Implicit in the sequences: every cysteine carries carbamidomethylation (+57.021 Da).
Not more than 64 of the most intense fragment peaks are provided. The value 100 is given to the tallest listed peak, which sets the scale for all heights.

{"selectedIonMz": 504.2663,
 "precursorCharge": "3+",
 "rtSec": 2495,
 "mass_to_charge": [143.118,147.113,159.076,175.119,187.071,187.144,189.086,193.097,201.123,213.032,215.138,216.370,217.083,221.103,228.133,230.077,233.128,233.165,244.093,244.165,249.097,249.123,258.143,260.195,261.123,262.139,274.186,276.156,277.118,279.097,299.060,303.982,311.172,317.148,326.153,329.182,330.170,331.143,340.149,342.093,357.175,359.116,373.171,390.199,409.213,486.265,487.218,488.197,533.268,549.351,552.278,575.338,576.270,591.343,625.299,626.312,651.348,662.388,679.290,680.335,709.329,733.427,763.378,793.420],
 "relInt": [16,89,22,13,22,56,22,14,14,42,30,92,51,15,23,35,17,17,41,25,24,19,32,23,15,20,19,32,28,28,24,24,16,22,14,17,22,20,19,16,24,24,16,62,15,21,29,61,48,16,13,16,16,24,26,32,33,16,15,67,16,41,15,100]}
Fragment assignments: y1 147.113; y5 591.343; y6 662.388; y7 733.427; b5 679.290; b5++ 340.149; y2-NH3 201.123; b2-H2O 249.097; b5-H2O++ 331.143
Possible sequences:
  EHFQHVAAPYIAK (fairly high, 90%)
Modified residues: none
Error: +2.8 ppm
Bond coverage: 5 of 12
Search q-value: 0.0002
Protein match: Activity-dependent neuroprotector homeobox protein (ADNP, A0AAA9T1U8)
Location: 212-224
Observed mass: 1509.777 Da
Order not shown by the fragments: E1-H5, P9-A12

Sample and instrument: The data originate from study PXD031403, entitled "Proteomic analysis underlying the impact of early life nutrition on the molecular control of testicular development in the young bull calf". In terms of species, the sample is from Bos taurus. Testis tissue homogenized, digested with PreOmics iST kit; label-free DDA on Q Exactive HF-X with M-Class UPLC, C18 column, 85 min gradient. Recorded for this sample: material: testes parenchyma. The enzyme used for digestion was trypsin. Which fragmentation method? HCD.